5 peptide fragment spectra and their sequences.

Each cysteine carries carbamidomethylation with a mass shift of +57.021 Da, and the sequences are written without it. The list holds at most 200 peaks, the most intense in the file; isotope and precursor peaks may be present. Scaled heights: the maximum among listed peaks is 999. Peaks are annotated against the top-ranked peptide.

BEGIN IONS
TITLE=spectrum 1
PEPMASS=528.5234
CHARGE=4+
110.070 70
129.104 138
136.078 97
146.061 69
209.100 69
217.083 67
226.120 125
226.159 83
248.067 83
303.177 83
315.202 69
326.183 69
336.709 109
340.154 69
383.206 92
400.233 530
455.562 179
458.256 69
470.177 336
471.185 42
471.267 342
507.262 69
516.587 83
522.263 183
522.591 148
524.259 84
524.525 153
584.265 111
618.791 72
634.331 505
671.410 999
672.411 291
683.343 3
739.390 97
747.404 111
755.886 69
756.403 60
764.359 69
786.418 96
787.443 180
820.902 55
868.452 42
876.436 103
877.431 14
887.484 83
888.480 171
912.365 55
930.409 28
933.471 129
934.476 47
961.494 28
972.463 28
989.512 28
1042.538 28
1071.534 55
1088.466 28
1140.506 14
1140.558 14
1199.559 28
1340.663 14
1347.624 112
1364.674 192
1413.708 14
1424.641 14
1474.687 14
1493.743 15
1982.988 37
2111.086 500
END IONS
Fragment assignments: 110.070 = Imm-H; 136.078 = Imm-Y; 303.177 = y2; 383.206 = y3-NH3; 400.233 = y3; 455.562 = b12^3+; 471.267 = y4; 524.259 = prec-NH3^4+; 634.331 = y5; 739.390 = b13^2+; 747.404 = y6; 755.886 = y13^2+; 820.902 = b14^2+; 868.452 = y15^2+; 933.471 = y8; 934.476 = y8 isotope; 1199.559 = y10; 1347.624 = b12-NH3; 1364.674 = b12; 1413.708 = y12; 1493.743 = y13-NH3; 1982.988 = y17
Proposed peptides:
1. KSCPKPTIEHGEIYAPQR [99%]
Molecular formula: C92H147N27O28S; Precursor mass error: +0.7 ppm; Intensity explained: 36%

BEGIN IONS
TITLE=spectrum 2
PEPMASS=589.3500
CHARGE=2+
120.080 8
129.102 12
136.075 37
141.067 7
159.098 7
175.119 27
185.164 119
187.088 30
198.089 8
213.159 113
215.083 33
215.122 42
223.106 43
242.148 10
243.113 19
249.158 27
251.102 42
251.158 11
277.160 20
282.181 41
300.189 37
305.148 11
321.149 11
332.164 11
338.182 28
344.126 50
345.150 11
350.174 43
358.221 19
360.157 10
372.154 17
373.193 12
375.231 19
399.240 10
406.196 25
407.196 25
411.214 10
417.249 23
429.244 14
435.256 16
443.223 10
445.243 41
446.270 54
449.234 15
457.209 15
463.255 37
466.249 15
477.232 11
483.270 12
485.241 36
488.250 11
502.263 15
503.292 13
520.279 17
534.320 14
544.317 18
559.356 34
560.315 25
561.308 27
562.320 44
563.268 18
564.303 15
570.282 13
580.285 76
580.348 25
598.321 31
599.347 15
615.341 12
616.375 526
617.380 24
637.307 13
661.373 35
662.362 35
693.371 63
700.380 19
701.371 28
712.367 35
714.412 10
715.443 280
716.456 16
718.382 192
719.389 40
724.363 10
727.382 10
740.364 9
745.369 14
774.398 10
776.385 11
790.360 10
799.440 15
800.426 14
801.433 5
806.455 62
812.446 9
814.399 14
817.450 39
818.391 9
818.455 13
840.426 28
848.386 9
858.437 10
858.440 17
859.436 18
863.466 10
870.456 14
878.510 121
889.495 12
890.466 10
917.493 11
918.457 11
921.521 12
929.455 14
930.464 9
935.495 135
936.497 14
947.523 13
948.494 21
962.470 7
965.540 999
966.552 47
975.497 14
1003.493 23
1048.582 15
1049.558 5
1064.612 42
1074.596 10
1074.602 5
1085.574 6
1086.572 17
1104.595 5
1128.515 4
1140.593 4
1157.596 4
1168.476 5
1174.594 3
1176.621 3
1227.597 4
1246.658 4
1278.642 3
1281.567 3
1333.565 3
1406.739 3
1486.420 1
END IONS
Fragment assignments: 136.075 = Imm-Y; 175.119 = y1; 185.164 = a2; 213.159 = b2; 223.106 = internal SY-CO; 242.148 = internal GLA; 251.102 = internal SY; 282.181 = b3-H2O; 300.189 = b3; 358.221 = y7^2+; 375.231 = y3; 429.244 = y4-NH3; 435.256 = a4; 445.243 = b4-H2O; 446.270 = y4; 449.234 = internal VSYV; 463.255 = b4; 483.270 = y9^2+; 544.317 = b5-H2O; 559.356 = y5; 562.320 = b5; 580.348 = prec-H2O^2+; 599.347 = y6-NH3; 616.375 = y6; 617.380 = y6 isotope; 714.412 = b7-H2O; 715.443 = y7; 878.510 = y8; 947.523 = y9-H2O; 948.494 = y9-NH3; 965.540 = y9; 966.552 = y9 isotope; 1064.612 = y10
Proposed peptides:
1. LVSYVGLATVR [99%]
Molecular formula: C54H92N14O15; Precursor mass error: -1.0 ppm; Intensity explained: 58%

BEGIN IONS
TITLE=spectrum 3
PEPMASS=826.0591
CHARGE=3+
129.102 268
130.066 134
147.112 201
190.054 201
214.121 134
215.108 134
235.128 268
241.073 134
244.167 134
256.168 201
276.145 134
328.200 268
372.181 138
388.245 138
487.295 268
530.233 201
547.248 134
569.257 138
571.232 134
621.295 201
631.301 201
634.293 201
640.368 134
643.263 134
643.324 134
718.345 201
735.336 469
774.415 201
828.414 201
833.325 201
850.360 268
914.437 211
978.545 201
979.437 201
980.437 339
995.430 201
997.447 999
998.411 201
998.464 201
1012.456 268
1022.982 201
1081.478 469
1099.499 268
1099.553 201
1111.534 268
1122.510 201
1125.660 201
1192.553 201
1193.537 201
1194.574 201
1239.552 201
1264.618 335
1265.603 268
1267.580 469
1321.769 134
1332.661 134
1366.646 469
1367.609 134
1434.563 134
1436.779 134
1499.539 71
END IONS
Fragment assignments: 129.102 = y1-H2O; 147.112 = y1; 190.054 = b1; 547.248 = y5-NH3; 621.295 = y6; 634.293 = b11^2+; 735.336 = y7; 850.360 = y8; 979.437 = y9-H2O; 995.430 = b8-NH3; 997.447 = y9; 1012.456 = b8; 1081.478 = b9-H2O; 1099.499 = b9; 1192.553 = y11-NH3; 1267.580 = b11; 1366.646 = b12
Proposed peptides:
1. [Acetyl]-M[Oxidation]FNPHVLDSPAVIFDNGSGLCK [90%]
Molecular formula: C109H166N28O34S2; Precursor mass error: -0.3 ppm; Intensity explained: 40%

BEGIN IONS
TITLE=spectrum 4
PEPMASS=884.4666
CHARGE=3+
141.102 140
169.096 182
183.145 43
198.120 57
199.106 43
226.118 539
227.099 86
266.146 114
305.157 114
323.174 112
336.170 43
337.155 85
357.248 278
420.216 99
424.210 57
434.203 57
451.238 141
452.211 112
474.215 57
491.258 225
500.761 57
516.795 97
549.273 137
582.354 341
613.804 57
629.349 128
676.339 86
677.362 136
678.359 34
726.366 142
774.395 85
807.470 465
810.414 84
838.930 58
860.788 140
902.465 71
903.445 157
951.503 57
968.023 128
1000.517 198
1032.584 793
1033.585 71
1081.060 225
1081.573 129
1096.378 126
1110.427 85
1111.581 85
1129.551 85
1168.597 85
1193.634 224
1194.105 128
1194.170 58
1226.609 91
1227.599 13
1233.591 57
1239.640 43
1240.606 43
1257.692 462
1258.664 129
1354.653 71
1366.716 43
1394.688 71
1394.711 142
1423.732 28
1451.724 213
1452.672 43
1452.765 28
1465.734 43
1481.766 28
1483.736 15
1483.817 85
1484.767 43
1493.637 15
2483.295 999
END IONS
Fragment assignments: 141.102 = a2; 169.096 = b2; 226.118 = internal PQ; 266.146 = b3; 357.248 = y3; 452.211 = internal PQPE; 491.258 = b5; 516.795 = y9^2+; 582.354 = y5; 629.349 = y11^2+; 676.339 = internal PQPQPQ; 677.362 = internal PQPEPK; 678.359 = internal PQPEPK isotope; 807.470 = y7; 810.414 = b15^2+; 860.788 = y23^3+; 968.023 = y17^2+; 1032.584 = y9; 1033.585 = y9 isotope; 1081.060 = y19^2+; 1168.597 = b11; 1193.634 = y21^2+; 1257.692 = y11; 1394.688 = b13; 1483.817 = y13; 2483.295 = y22
Proposed peptides:
1. APPPQPEPKPEPEPQPQPQPQPIK [90%]
Molecular formula: C121H187N31O36; Precursor mass error: +0.9 ppm; Intensity explained: 62%

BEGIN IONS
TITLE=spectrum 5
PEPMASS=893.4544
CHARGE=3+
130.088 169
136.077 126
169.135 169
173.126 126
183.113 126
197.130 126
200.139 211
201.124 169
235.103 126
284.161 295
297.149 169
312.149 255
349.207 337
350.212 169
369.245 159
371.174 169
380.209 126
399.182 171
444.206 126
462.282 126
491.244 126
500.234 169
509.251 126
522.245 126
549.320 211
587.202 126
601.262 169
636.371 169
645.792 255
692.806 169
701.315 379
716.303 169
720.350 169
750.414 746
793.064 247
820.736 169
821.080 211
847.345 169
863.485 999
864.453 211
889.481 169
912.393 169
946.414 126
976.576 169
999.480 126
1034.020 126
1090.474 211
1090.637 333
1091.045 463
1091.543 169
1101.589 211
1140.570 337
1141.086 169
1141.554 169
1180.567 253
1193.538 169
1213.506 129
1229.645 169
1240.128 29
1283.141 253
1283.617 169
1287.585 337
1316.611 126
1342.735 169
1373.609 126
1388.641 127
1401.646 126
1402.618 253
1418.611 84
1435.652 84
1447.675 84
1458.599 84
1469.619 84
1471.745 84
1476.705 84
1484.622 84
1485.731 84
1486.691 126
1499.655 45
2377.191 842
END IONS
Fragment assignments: 130.088 = y1-NH3; 173.126 = a2; 183.113 = b2-H2O; 201.124 = b2; 284.161 = b3-H2O; 349.207 = y3; 350.212 = y3 isotope; 549.320 = y5; 750.414 = y7; 793.064 = y21^3+; 863.485 = y8; 976.576 = y9; 1091.045 = y19^2+; 1091.543 = y19^2+ isotope; 1140.570 = y20^2+; 1180.567 = y21-NH3^2+; 1283.141 = y23^2+; 2377.191 = y21
Proposed peptides:
1. ISTPVDTNNRDMMLNIINSSITTK [90%]
Molecular formula: C111H192N32O40S2; Precursor mass error: -0.0 ppm; Intensity explained: 39%

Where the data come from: Organism(s): Sus scrofa domesticus. Sperm pellets extracted in urea/thiourea/CHAPS buffer, cleaned by 1D SDS-PAGE, in-gel trypsin digestion; nanoLC C18 180 min gradient on TripleTOF 5600, data-dependent acquisition for the spectral library and SWATH for quantification. Sample conditions: material: spermatozoa. Proteolysis was carried out with trypsin. Analysis was carried out on TripleTOF 5600.